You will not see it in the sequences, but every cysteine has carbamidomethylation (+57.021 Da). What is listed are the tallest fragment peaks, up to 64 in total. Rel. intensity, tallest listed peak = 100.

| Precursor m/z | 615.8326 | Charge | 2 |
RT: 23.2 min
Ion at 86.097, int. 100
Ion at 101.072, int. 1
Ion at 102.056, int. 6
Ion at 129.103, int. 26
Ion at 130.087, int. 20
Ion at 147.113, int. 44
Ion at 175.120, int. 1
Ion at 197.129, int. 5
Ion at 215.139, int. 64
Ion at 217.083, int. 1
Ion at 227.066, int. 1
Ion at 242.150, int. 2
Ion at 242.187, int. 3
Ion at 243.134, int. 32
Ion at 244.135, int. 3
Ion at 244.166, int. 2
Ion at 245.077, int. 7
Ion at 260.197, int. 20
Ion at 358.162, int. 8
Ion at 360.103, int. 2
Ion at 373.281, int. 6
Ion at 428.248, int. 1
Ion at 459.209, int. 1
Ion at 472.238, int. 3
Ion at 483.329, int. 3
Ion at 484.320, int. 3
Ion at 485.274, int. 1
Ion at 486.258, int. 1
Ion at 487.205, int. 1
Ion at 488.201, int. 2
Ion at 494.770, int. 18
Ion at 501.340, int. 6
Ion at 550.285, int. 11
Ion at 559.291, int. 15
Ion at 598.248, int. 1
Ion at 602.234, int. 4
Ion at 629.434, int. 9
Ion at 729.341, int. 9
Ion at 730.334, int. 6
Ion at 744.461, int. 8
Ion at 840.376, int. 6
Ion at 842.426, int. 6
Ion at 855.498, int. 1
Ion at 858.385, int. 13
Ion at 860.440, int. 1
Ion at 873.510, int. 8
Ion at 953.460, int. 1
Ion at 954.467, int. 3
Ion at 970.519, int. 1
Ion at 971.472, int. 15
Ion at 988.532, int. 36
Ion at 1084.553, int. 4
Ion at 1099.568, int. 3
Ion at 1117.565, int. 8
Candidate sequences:
#1 LEDEDKQILK | firm, 99%
Chemical formula: C53H91N13O20 | Calculated mass: 1229.6503 Da | Mass error: +0.3 ppm | Intensity explained: 92% | Cleavages seen: 9 of 9 | Protein: FeS assembly ATPase SufC (Pden_3966, A1B938) | Neutral mass: 1229.651 Da | Order not fixed by the main ion series: none
What each peak is: 86.10 immonium L/I, 215.14 a2, 147.11 y1, 988.53 y8, 243.13 b2, 129.10 y1-18, 130.09 y1-17, 260.20 y2, 494.77 y8^2, 971.47 b8, 559.29 y9^2, 858.39 b7, 550.29 y9-18^2, 629.43 y5, 358.16 b3, 744.46 y6, 873.51 y7, 1117.57 y9, 245.08 internal-ED, 501.34 y4, 102.06 immonium E, 373.28 y3, 840.38 b7-18, 602.23 b5, 1084.55 b9, 483.33 y4-18, 242.19 y2-18, 1099.57 y9-18, 488.20 internal-DEDK, 360.10 internal-DED, 242.15 internal-QI, 485.27 internal-DKQI, 970.52 y8-18, 428.25 y7-18^2, 855.50 y7-18, 217.08 internal-ED-28, 953.46 b8-18, 487.21 b4, 459.21 a4, 486.26 y8-17^2, 101.07 immonium Q, 227.07 internal-ED-18

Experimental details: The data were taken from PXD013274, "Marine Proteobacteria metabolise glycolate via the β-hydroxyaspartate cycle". Sample origin: Paracoccus denitrificans PD1222. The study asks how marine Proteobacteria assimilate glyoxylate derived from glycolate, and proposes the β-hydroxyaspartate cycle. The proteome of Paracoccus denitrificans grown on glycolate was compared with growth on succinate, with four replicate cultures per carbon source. Sample details: strain: PD1222; material: cells; time: mid-exponential phase; extract: SDS lysate, tryptic peptides (SP3). Protein digestion was performed with trypsin. MS used: Q Exactive.